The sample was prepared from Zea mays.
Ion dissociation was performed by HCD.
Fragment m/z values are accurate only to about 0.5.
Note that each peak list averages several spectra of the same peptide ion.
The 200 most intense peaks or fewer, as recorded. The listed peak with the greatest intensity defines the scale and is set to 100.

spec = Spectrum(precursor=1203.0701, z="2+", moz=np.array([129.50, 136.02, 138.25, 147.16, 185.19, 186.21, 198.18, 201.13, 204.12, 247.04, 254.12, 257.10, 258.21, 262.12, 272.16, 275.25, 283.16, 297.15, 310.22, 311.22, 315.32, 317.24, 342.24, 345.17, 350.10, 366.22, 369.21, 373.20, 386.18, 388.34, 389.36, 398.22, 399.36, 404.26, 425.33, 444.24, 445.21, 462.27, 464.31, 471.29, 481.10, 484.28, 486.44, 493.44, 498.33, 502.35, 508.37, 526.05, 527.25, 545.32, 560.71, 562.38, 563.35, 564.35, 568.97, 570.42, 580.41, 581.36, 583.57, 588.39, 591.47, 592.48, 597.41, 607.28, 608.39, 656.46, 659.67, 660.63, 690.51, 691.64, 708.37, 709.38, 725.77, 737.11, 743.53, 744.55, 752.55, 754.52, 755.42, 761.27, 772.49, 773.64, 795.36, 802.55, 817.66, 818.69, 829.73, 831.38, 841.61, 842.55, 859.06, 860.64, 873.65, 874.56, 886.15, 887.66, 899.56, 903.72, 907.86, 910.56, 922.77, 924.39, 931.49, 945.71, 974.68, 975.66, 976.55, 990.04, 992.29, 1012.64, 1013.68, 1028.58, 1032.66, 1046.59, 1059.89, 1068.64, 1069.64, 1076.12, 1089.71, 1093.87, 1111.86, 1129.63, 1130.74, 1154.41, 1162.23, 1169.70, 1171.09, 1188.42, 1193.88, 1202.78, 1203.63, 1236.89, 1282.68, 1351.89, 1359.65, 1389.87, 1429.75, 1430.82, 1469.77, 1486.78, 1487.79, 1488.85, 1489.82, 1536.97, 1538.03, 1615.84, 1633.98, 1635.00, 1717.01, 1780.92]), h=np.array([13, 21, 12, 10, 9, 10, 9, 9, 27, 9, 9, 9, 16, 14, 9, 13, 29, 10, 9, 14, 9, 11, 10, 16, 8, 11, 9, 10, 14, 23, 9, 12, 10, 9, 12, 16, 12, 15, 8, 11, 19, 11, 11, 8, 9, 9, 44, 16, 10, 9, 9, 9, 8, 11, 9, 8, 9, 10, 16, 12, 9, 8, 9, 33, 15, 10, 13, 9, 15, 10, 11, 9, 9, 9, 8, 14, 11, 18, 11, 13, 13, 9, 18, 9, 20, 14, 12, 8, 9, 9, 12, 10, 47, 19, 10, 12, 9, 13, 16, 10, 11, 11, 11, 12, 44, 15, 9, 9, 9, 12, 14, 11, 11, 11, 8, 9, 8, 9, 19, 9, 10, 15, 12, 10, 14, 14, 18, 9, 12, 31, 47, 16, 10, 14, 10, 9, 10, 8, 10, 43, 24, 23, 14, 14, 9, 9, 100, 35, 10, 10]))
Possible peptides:
- YFNTVM[+15.9949]PGQDFDTPSTTVIQK: confident, 99%
Monoisotopic mass: 2404.1257 Da
Share of listed intensity explained: 28%
Bond coverage: 14 of 20
Assigned peaks: 147.16 [y1]; 275.25 [y2]; 388.34 [y3]; 588.39 [y5]; 873.65 [y8]; 974.68 [y9]; 1089.71 [y10]; 1236.89 [y11]; 1351.89 [y12]; 1536.97 [y14]; 1633.98 [y15]; 817.66 [y15++]; 1780.92 [y16]; 311.22 [b2]; 425.33 [b3]; 772.49 [b6]; 1169.70 [b10]; 508.37 [b4-H2O]; 607.28 [b5-H2O]; 754.52 [b6-H2O]; 498.33 [a4]; 597.41 [a5]; 874.56 [y8 isotope]; 975.66 [y9 isotope]; 1538.03 [y14 isotope]; 1635.00 [y15 isotope]